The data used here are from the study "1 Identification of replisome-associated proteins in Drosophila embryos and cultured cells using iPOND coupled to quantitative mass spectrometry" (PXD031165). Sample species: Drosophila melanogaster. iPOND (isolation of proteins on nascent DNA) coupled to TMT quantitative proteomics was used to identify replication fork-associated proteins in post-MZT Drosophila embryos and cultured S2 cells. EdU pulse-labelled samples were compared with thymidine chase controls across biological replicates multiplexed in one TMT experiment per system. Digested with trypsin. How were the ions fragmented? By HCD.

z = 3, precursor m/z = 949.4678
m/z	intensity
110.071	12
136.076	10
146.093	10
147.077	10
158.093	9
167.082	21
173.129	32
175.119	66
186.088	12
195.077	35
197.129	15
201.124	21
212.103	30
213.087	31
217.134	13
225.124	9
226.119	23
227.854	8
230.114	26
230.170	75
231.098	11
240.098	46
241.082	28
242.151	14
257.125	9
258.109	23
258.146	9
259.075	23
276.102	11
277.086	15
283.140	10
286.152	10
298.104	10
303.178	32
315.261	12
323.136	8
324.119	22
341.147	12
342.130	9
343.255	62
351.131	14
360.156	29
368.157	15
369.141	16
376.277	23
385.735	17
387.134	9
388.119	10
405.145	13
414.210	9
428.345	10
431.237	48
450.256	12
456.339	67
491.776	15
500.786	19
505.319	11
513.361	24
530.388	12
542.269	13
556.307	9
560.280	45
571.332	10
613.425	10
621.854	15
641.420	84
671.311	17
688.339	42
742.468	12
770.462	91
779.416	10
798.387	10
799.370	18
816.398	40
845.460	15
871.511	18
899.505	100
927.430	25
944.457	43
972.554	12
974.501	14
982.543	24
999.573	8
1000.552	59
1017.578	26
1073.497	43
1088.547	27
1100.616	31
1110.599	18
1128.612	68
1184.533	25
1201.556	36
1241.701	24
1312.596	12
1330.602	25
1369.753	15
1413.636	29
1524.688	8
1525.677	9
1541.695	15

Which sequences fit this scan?
[TMT6plex]-LIGQEETQLQM[Oxidation]EQEQQQEQQR
Estimated confidence: 99%

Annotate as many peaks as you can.
158.093 = y1-NH3, 175.119 = y1, 186.088 = internal GQ, 212.103 = internal TQ-H2O, 213.087 = internal ET-H2O, 230.114 = internal TQ, 230.170 = whole tag, 231.098 = internal ET, 240.098 = internal QE-H2O, 242.151 = internal QL, 257.125 = internal QQ, 258.109 = internal QE, 259.075 = internal M[Oxidation]E-H2O, 276.102 = internal QM[Oxidation], 277.086 = internal M[Oxidation]E, 286.152 = y2-NH3, 303.178 = y2, 315.261 = a1, 343.255 = b1, 387.134 = internal QM[Oxidation]E-H2O, 405.145 = internal QM[Oxidation]E, 414.210 = y3-NH3, 428.345 = a2, 431.237 = y3, 456.339 = b2, 513.361 = b3, 542.269 = y4-H2O, 560.280 = y4, 613.425 = a4, 641.420 = b4, 671.311 = y5-NH3, 688.339 = y5, 742.468 = a5, 770.462 = b5, 798.387 = y6-H2O, 799.370 = y6-NH3, 816.398 = y6, 871.511 = a6, 899.505 = b6, 927.430 = y7-NH3, 944.457 = y7, 972.554 = a7, 982.543 = b7-H2O, 1000.552 = b7, 1073.497 = y8, 1100.616 = a8, 1110.599 = b8-H2O, 1128.612 = b8, 1184.533 = y9-NH3, 1201.556 = y9, 1241.701 = b9, 1312.596 = y10-H2O, 1330.602 = y10, 1369.753 = b10, 1413.636 = y11-CH4SO, 1541.695 = y12-CH4SO

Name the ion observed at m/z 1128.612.
The signal at m/z 1128.612 corresponds to b8, namely the first 8 residues (LIGQEETQ), charge 1+.